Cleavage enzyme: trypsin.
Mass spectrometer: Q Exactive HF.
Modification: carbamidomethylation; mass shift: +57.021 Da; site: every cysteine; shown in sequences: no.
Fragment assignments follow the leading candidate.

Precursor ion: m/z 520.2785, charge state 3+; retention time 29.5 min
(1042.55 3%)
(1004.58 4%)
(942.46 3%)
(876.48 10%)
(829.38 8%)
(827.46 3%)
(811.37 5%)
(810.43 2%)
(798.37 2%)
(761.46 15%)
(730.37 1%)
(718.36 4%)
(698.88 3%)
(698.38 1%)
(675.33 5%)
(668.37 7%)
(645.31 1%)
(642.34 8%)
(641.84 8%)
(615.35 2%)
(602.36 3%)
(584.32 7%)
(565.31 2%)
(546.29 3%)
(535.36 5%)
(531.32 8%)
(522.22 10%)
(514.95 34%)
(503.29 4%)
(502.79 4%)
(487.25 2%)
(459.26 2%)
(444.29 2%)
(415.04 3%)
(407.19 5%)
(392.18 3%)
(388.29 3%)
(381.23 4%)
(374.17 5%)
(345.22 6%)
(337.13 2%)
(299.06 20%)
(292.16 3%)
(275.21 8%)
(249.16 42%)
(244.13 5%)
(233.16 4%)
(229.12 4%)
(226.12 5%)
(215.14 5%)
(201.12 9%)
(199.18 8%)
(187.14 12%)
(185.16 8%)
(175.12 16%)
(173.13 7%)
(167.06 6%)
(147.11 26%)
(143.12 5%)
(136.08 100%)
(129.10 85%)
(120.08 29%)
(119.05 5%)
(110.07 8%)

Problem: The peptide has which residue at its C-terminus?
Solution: Residue: lysine (K).

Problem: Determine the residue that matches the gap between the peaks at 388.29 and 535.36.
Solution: Here the gap is 147.07, a match for phenylalanine (F) with its residue mass of 147.07.

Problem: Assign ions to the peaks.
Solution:
* 147.11 = y(1)
* 275.21 = y(2)
* 388.29 = y(3)
* 535.36 = y(4)
* 761.46 = y(6)
* 381.23 = y(6)²⁺
* 876.48 = y(7)
* 1004.58 = y(8)
* 502.79 = y(8)²⁺
* 584.32 = y(9)²⁺
* 641.84 = y(10)²⁺
* 698.38 = y(11)²⁺
* 392.18 = b(3)
* 798.37 = b(6)
* 129.10 = y(1)-H2O
* 374.17 = b(3)-H2O
* 249.16 = a(2)
* 201.12 = ID-CO internal
* 229.12 = ID internal
* 244.13 = KD internal
* 292.16 = YK internal
* 407.19 = DYK internal
* 487.25 = PEFL internal
* 522.22 = DYKD internal
* 615.35 = PEFLK internal
* 120.08 = imm F
* 136.08 = imm Y
* 503.29 = y(8)²⁺ 13C
* 642.34 = y(10)²⁺ 13C

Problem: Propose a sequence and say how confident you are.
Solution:
* YIDYKDPEFLKK (99%)

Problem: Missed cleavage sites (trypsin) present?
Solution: 2, after K5 and K11.

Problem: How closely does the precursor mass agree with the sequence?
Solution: Using the theoretical m/z of 520.2766, one obtains an error of +3.7 ppm.

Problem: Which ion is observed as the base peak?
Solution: m/z 136.08 is labelled imm Y, which refers to the immonium ion of tyrosine.

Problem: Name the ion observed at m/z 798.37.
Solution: The identity of the m/z 798.37 peak is b(6): the first 6 residues (YIDYKD), charge 1+.